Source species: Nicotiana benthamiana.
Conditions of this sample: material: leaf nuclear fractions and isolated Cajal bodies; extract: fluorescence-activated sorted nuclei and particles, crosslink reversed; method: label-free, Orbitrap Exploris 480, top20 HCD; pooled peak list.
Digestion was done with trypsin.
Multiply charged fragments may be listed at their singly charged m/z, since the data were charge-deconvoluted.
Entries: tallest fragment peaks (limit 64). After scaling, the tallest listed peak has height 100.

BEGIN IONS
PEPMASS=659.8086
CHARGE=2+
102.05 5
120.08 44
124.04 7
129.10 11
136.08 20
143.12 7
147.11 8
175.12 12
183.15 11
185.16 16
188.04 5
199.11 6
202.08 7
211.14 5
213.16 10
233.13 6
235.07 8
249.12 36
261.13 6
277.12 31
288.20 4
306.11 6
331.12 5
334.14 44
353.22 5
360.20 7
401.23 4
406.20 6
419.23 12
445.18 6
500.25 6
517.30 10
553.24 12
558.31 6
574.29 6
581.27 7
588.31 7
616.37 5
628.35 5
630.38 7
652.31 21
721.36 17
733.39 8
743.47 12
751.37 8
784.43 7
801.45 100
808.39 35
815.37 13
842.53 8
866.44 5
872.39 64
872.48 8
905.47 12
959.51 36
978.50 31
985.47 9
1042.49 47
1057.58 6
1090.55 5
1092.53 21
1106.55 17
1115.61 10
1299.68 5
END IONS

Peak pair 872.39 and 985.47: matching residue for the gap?
The difference is 113.08, which corresponds to leucine or isoleucine (L/I), residue mass 113.08.

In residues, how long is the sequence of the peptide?
The peptide is 12 residues long.

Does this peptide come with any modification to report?
Yes; oxidation on M8.

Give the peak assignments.
175.12: y1 +R
406.20: y4 +SGS
553.24: y5 +M[+15.9949]
652.31: y6 +V
815.37: y7 +Y
872.39: y8 +G
985.47: y9 +L
1042.49: y10 +G
277.12: b2 +FE
334.14: b3 +G
588.31: y6-CH4SO
751.37: y7-CH4SO
808.39: y8-CH4SO
978.50: y10-CH4SO
249.12: a2
102.05: imm(E)
120.08: imm(F)
136.08: imm(Y)

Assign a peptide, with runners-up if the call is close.
FEGLGYVM[+15.9949]SGSR
Assignment confidence: 99%
Alternatives: none

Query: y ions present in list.
y1, y4, y5, y6, y7, y8, y9 and y10.

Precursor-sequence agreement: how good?
The mass error is +0.2 ppm, as the calculated m/z is 659.8084.